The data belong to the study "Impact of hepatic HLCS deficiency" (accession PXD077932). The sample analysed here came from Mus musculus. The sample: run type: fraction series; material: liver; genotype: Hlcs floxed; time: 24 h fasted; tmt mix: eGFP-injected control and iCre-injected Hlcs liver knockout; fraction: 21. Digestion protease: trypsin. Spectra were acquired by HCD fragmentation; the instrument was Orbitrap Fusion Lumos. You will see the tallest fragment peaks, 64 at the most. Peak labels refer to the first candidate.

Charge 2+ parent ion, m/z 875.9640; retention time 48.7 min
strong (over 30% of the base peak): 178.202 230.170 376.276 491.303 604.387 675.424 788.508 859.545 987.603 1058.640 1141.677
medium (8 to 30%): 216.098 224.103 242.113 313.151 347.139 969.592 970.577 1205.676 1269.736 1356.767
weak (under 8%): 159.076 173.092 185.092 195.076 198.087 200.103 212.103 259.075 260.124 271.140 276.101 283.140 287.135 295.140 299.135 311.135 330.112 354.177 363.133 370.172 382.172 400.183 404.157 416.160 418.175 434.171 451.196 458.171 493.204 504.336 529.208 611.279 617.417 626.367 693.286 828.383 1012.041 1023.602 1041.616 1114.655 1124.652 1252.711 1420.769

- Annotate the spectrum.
  376.28 y1 | 491.30 y2 | 604.39 y3 | 675.42 y4 | 788.51 y5 | 859.55 y6 | 987.60 y7 | 1058.64 y8 | 1205.68 y9 | 1420.77 y11 | 159.08 b2 | 260.12 b3 | 693.29 b7 | 969.59 y7-H2O | 970.58 y7-NH3 | 1041.62 y8-NH3 | 1141.68 y9-CH4SO | 1269.74 y10-CH4SO | 1356.77 y11-CH4SO | 242.11 b3-H2O | 313.15 b4-H2O | 400.18 b5-H2O | 828.38 b9-CH4SO | 173.09 internal-TA | 198.09 internal-SQ-H2O | 200.10 internal-AQ | 216.10 internal-SQ | 271.14 internal-AQA | 276.10 internal-QM[Oxidation] | 287.14 internal-ASQ | 347.14 internal-QM[Oxidation]A | 363.13 internal-SQM[Oxidation] | 418.18 internal-M[Oxidation]AQA | 434.17 internal-ASQM[Oxidation] | 230.17 whole tag

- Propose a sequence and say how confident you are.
  GTTASQM[Oxidation]AQALALDK[TMT6plex]
Certainty: 99%

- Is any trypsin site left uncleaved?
  There are none.

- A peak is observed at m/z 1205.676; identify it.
  What appears at m/z 1205.676 is y9, namely the last 9 residues (MAQALALDK), charge 1+.

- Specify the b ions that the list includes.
  b2, b3 and b7.

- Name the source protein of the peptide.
  Serpin B6 (Serpinb6, Q60854), residues 47 to 61 (shared; other genes: 1).